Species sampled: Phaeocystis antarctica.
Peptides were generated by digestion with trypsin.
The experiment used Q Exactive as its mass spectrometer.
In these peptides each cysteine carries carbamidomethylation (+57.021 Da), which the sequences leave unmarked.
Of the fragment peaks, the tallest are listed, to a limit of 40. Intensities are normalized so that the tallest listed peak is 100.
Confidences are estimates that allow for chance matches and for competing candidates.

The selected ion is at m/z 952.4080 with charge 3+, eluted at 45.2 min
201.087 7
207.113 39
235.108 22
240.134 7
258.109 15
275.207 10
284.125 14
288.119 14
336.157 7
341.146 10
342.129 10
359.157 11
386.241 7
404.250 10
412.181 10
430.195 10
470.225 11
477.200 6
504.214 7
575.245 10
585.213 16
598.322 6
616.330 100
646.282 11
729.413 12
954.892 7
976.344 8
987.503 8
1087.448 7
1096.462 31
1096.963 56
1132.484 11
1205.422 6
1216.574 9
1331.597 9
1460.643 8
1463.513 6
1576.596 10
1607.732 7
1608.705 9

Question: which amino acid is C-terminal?
The residue is lysine (K).

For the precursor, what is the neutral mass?
With 1.00728 as the proton mass, (m/z − 1.00728) × 3 = 2854.202 Da.

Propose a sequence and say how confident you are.
AYTGEAAPADGEDFEDNDEEIPDEKK, confident, 99%

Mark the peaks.
201.087 [internal EA], 207.113 [a2+], 235.108 [b2+], 240.134 [internal AAP], 258.109 [internal GEA], 275.207 [y2+], 284.125 [internal PAD], 288.119 [internal TGE], 336.157 [b3+], 341.146 [internal PADG], 342.129 [internal PDE], 359.157 [internal TGEA], 386.241 [y3-H2O+], 404.250 [y3+], 470.225 [internal PDEK], 504.214 [b5-H2O+], 575.245 [b6-H2O+], 585.213 [internal PADGED], 598.322 [y5-H2O+], 616.330 [y5+], 646.282 [b7-H2O+], 729.413 [y6+], 954.892 [y16++], 987.503 [y8+], 1087.448 [y19-H2O++], 1096.462 [y19++], 1096.963 [y19++ M+1], 1216.574 [y10+], 1331.597 [y11+], 1460.643 [y12+]